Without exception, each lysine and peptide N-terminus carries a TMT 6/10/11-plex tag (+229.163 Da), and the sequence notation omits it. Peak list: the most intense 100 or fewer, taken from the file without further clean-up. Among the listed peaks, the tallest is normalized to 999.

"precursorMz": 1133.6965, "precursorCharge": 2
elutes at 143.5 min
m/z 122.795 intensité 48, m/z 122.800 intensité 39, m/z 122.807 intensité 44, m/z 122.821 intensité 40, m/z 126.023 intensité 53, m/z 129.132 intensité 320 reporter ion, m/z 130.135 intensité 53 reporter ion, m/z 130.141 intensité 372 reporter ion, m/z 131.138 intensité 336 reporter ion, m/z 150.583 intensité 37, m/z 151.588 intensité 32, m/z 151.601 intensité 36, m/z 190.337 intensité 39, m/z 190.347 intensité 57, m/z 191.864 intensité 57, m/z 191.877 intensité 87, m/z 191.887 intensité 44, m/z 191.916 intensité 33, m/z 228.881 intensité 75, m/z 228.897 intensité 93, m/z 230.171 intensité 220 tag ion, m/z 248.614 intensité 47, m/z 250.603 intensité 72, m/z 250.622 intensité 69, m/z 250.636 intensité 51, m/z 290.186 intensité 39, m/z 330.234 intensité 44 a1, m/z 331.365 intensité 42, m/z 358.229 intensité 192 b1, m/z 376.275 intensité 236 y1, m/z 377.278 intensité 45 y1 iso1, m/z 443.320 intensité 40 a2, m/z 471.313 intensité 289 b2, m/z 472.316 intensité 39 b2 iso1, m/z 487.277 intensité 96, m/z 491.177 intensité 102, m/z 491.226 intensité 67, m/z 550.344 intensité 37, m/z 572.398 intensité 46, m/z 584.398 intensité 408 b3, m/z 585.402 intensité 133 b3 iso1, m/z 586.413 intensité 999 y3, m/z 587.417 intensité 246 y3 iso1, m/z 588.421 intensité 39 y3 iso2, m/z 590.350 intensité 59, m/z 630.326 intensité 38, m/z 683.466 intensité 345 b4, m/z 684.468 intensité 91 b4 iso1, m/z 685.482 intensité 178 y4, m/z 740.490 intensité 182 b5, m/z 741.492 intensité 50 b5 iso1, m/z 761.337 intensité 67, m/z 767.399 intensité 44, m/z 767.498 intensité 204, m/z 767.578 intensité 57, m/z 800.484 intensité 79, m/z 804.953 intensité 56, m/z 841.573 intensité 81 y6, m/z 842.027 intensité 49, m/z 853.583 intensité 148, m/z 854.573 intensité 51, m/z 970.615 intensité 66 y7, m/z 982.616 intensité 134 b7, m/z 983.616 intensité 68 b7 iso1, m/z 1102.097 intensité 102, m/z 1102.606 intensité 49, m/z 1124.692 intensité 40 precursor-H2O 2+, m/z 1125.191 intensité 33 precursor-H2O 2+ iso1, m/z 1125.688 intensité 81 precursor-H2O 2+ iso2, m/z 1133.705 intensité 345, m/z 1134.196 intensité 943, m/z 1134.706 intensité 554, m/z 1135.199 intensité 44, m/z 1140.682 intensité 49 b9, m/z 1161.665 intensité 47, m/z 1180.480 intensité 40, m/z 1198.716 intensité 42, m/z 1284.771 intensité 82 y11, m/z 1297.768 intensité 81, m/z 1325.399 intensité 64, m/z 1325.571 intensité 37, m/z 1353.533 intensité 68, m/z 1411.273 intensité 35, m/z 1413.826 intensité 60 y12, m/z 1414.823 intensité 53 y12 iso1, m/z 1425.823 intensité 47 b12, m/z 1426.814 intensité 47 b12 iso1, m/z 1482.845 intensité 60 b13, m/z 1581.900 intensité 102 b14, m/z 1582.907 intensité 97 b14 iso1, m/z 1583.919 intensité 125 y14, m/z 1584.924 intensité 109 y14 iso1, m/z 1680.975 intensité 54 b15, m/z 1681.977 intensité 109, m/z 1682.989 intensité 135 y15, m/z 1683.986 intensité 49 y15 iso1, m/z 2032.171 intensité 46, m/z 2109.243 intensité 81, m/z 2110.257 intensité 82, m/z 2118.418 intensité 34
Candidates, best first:
#1 QLIVGIEGTGVEGVVPIK, 99%
PTMs: only the fixed ones | Elemental formula: C98[13C]8H182N22[15N]2O29 | Calculated monoisotopic mass: 2265.3714 Da | Share of listed intensity explained: 56% | Bond coverage: 14 of 17 | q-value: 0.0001 | Neutral mass: 2265.378 Da | Order not shown by the fragments: G8-T9, G10-V11, P16-I17

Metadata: The material is from Lacticaseibacillus rhamnosus. Recorded for this sample: strain: BS-Pro-8 (KCTC 15876BP); material: bacterial vesicles (extracellular vesicles and cell-derived vesicles, pooled); method: TMT 6-plex, nano-LC C18, Orbitrap Exploris 480; tmt channels: extracellular vesicles and cell-derived vesicles. The peptides come from proteins digested with trypsin. Tandem mass spectra were obtained by HCD.